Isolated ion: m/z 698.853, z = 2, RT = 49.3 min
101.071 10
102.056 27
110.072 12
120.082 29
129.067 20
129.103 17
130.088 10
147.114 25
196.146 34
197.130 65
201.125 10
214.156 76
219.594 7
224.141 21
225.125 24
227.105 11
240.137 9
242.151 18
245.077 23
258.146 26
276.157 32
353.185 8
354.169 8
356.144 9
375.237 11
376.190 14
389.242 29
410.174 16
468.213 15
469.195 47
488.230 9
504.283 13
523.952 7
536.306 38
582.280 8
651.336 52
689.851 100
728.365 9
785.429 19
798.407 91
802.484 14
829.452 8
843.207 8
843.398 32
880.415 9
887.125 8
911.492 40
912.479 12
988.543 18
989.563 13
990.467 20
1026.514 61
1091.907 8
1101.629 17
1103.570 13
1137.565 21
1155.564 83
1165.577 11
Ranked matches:
#1 QIEDLFDFLEK (very likely)
Molecular formula: C65H97N13O21; Calculated mass: 1395.6922 Da; Intensity explained: 73%; Cleavages seen: 9 of 10; Protein match: Acetyl-coenzyme A carboxylase carboxyl transferase subunits beta/alpha (C3Y92_14705, A0A4P6HMF1); Residues: 57-67
Peak labels:
101.071 10 a_1
102.056 27 imm(E)
110.072 12 unassigned
120.082 29 imm(F)
129.067 20 unassigned
129.103 17 y_1-H2O
130.088 10 y_1-NH3
147.114 25 y_1
196.146 34 unassigned
197.130 65 unassigned
201.125 10 unassigned
214.156 76 a_2
219.594 7 unassigned
224.141 21 b_2-H2O
225.125 24 b_2-NH3
227.105 11 unassigned
240.137 9 unassigned
242.151 18 b_2
245.077 23 internal ED
258.146 26 y_2-H2O
276.157 32 y_2
353.185 8 b_3-H2O
354.169 8 b_3-NH3
356.144 9 unassigned
375.237 11 unassigned
376.190 14 internal DLF
389.242 29 y_3
410.174 16 internal FDF
468.213 15 b_4-H2O
469.195 47 b_4-NH3
488.230 9 unassigned
504.283 13 unassigned
523.952 7 unassigned
536.306 38 y_4
582.280 8 b_5-NH3
651.336 52 y_5
689.851 100 prec-H2O++
728.365 9 b_6-H2O
785.429 19 unassigned
798.407 91 y_6
802.484 14 unassigned
829.452 8 unassigned
843.207 8 unassigned
843.398 32 b_7-H2O
880.415 9 unassigned
887.125 8 unassigned
911.492 40 y_7
912.479 12 unassigned
988.543 18 unassigned
989.563 13 unassigned
990.467 20 b_8-H2O
1026.514 61 y_8
1091.907 8 unassigned
1101.629 17 unassigned
1103.570 13 unassigned
1137.565 21 y_9-H2O
1155.564 83 y_9
1165.577 11 unassigned
Probable co-eluting peptide: TSDFLHHLLASPEELLDAGLKESLR (4+, m/z 698.63): y_3 375.237, y_4 504.283, y_7 802.484, y_9 988.543, y_10 1101.629

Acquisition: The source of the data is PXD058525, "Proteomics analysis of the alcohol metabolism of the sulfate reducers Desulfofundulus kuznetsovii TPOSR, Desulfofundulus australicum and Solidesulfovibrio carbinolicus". Sample conditions: material: cells; genotype: wild type; treatment: electron donor: methanol; dose: 20 mM; medium: sulfate basal medium with cobalt and vitamin B12; time: mid-exponential phase. The peptides come from proteins digested with trypsin. Instrument used: Orbitrap Exploris 480. Fragmentation used: HCD.